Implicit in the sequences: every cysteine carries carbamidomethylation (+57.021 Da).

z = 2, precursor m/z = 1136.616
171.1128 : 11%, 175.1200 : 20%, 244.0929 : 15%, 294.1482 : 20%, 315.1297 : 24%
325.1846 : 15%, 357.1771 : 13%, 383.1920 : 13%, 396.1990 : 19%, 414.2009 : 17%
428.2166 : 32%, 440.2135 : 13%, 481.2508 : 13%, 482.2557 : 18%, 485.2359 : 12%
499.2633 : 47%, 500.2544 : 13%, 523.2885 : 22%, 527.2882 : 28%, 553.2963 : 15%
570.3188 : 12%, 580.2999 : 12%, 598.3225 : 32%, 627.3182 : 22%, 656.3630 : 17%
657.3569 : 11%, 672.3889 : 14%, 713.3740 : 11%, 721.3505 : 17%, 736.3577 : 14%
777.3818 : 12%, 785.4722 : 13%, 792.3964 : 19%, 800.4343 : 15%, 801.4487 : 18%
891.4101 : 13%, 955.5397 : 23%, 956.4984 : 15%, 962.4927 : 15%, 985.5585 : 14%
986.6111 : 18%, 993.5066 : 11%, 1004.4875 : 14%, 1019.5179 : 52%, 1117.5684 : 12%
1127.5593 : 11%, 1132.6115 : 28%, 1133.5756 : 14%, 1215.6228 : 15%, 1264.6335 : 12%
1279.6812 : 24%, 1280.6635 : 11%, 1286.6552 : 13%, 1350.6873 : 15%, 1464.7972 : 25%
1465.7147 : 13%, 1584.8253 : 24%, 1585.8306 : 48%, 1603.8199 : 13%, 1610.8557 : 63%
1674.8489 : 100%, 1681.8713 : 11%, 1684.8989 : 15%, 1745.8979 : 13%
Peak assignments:
| m/z | ion |
|---|---|
| 171.1128 | b2+ |
| 244.0929 | internal-AGD |
| 294.1482 | y2+ |
| 315.1297 | internal-AAGD |
| 325.1846 | internal-PIN |
| 357.1771 | internal-QEV |
| 414.2009 | b5+ |
| 428.2166 | internal-AQEV |
| 527.2882 | b6+ |
| 580.2999 | b7-H2O+ |
| 598.3225 | b7+ |
| 657.3569 | y6-CH4SO+ |
| 721.3505 | y6+ |
| 792.3964 | y7+ |
| 962.4927 | y9+ |
| 1019.5179 | y10+ |
| 1132.6115 | y11+ |
| 1279.6812 | y12+ |
| 1350.6873 | y13+ |
| 1745.8979 | y17+ |
Match: VAAGDLAPINAFIGGLAAQEVM(ox)K
Certainty: 0.99
Alternative assignments: -
Modified residues: oxidation on M22 | Elemental formula: C101H166N26O31S | Matched intensity: 33% | Cleavages seen: 12 of 22 | From protein: Ubiquitin-like modifier-activating enzyme 1 (UBA1, P22314) | Position in protein: 389-411 | Organism: Homo sapiens | Precursor neutral mass: 2271.217 Da | Specificity: one end was not made by the enzyme

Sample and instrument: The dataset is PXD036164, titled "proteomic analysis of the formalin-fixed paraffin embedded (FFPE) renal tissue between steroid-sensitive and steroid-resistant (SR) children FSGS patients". The sample material stems from Homo sapiens. Sample conditions: material: kidney biopsy, formalin-fixed paraffin-embedded; clinical group: focal segmental glomerulosclerosis (children). Cleavage enzyme: trypsin. Setup: Q Exactive HF, HCD.